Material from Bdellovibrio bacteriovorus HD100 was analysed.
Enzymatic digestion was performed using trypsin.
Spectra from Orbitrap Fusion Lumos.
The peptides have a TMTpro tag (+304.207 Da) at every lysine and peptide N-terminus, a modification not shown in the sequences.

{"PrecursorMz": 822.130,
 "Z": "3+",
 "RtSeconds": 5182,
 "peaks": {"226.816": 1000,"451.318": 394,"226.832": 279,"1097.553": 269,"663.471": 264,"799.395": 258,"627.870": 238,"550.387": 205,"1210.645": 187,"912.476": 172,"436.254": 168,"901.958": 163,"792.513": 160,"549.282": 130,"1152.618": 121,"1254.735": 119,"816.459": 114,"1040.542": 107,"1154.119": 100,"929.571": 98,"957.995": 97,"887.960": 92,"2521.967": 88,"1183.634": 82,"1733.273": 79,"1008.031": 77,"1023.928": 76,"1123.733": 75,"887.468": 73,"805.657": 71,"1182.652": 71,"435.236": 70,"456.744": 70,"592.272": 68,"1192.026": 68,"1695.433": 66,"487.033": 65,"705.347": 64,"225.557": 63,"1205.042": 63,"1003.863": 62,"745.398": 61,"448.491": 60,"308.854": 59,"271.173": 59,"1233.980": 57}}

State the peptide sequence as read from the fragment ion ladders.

Precursor: m/z 822.130; charge: 3+; neutral mass: 2463.368 Da.

Here is the y series, read from the C-terminus and starting from water plus a proton (19.018):
y1 451.318: +432.300 = K(+304.21)
y2 550.387: +99.069 = V
y3 663.471: +113.084 = L/I
y4 792.513: +129.042 = E
y5 929.571: +137.058 = H
y? 1254.735: +325.164 = a gap, left open
Going from the last y ion to the whole peptide (MH+): 1209.64 = a gap, left open

b series, read from the N-terminus, beginning at a proton (1.007):
b1 436.254: +435.247 = M with the terminal +304.21
b? 799.395: +363.141 = a gap, left open
b? 912.476: +113.081 = L/I
b? 1040.542: +128.066 = Q
b? 1097.553: +57.011 = G
b? 1210.645: +113.092 = L/I

Together the steps give M<gap 363.141>LQGL<gap 325.164>HELVK, with each open stretch written as its mass. Each L may be isoleucine.

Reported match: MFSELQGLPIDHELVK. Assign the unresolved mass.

FSE accounts for the 363.141 gap (calc. 363.143).
PID accounts for the 325.164 gap (calc. 325.164).
Whole peptide: calculated 2463.369 Da, measured 2463.368.

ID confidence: confident
Peaks accounted for:
b1 436.254
y1 451.318
y2 550.387
int(PIDHE) 592.272
y8^2+ 627.870
y3 663.471
y4 792.513
b4 799.395
prec-NH3^3+ 816.459
b5 912.476
y5 929.571
b14^2+ 957.995
b6 1040.542
b7 1097.553
a8 1182.652
b8 1210.645
y8 1254.735